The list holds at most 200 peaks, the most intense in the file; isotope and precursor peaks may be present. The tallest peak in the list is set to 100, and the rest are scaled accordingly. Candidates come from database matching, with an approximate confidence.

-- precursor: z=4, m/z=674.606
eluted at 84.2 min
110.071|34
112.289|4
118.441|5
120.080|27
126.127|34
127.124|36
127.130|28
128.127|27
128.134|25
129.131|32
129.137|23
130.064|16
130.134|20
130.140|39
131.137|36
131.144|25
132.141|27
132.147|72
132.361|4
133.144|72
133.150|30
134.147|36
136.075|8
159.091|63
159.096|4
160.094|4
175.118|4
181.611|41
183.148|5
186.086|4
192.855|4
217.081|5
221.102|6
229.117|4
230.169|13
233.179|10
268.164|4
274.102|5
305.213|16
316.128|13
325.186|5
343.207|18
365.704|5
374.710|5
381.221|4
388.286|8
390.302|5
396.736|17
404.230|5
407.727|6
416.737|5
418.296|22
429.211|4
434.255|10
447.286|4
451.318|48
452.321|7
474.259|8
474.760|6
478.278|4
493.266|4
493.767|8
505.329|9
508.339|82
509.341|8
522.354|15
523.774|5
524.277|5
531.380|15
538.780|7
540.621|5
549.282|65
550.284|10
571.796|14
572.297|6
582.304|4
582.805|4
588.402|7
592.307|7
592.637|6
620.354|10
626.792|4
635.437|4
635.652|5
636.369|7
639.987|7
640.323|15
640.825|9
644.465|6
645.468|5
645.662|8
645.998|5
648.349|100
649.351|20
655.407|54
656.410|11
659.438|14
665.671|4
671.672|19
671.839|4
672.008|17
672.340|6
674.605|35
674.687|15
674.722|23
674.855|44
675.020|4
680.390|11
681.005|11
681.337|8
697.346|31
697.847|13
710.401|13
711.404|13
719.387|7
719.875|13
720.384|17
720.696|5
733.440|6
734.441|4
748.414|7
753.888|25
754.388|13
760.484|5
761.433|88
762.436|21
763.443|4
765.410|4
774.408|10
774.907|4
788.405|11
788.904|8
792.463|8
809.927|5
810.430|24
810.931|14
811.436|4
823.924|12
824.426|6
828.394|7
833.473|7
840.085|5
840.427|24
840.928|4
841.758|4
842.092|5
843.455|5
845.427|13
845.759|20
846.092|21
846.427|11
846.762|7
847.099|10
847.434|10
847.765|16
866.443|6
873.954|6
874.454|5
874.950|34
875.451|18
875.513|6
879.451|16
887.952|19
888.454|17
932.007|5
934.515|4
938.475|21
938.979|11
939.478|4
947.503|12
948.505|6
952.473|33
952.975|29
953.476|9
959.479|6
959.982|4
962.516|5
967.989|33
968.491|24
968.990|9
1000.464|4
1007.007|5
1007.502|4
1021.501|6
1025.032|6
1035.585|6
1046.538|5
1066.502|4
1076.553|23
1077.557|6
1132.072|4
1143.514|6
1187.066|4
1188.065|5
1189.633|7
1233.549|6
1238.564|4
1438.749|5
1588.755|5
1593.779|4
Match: no confident match
Measured neutral mass: 2694.395 Da

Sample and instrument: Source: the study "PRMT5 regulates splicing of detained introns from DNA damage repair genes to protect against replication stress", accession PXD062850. Organism: Homo sapiens. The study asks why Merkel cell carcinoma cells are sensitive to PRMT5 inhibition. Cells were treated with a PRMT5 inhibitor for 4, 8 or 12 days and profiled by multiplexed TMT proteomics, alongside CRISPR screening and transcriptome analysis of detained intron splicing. The sample: material: Merkel cell carcinoma cells. Peptides were produced with trypsin as the protease. For these measurements the instrument was Orbitrap Eclipse and fragmentation was done by HCD.